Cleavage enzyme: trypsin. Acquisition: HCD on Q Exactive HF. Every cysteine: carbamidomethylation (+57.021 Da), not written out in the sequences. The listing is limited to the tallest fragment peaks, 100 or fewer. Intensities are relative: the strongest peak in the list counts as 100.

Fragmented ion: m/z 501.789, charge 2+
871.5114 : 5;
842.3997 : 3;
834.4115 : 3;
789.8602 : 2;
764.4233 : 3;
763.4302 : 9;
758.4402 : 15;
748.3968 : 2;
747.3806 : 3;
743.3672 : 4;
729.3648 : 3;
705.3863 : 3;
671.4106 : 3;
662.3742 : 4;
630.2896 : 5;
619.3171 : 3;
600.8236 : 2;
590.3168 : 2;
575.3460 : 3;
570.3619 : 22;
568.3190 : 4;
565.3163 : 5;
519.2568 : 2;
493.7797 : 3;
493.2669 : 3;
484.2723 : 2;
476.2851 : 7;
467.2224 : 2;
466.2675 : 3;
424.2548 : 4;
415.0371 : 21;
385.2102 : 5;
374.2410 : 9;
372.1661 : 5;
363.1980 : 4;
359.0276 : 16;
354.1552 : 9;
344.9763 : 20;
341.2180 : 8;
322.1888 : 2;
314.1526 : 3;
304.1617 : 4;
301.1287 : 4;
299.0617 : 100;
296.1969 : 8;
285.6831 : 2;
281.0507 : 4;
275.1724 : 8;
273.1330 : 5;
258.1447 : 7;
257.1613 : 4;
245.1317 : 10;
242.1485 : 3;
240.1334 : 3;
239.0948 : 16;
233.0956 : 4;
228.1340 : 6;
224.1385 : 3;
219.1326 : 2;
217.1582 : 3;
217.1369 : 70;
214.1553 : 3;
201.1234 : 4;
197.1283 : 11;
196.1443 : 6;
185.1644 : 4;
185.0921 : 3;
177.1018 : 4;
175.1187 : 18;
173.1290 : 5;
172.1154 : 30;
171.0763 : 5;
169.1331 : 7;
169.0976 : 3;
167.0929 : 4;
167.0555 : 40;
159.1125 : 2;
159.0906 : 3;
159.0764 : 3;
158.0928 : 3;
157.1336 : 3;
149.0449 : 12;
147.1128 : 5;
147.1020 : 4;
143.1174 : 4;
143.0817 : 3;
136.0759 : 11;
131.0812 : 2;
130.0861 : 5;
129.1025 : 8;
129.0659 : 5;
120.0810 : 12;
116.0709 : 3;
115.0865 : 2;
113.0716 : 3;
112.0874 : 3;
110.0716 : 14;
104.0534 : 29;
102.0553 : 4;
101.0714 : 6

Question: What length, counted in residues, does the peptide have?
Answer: 9 residues long.

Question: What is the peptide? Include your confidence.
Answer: MLSTPVVQK (high, 99%)

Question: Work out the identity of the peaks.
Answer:
* 217.1369 = a(2)
* 104.0534 = imm. M
* 570.3619 = y(5)
* 758.4402 = y(7)
* 245.1317 = b(2)
* 374.2410 = y(3)
* 275.1724 = y(2)
* 296.1969 = internal PVV
* 129.1025 = y(1)-H2O
* 258.1447 = y(2)-NH3
* 101.0714 = imm. Q
* 385.2102 = internal STPV
* 871.5114 = y(8)
* 147.1128 = y(1)
* 130.0861 = y(1)-NH3
* 257.1613 = y(2)-H2O
* 424.2548 = internal PVVQ
* 671.4106 = y(6)
* 314.1526 = b(3)-H2O
* 493.2669 = parent-NH3++
* 285.6831 = y(5)++

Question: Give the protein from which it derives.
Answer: PAS domain-containing protein (CHLRE_10g429750v5, A0A2K3D9S2), residues 2167 to 2175.

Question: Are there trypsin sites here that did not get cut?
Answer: Missed sites: 0.

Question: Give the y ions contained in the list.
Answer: y1, y2, y3, y5, y6, y7 and y8.

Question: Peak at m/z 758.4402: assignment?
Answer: At m/z 758.4402: y(7), corresponding to the last 7 residues (STPVVQK), charge 1+.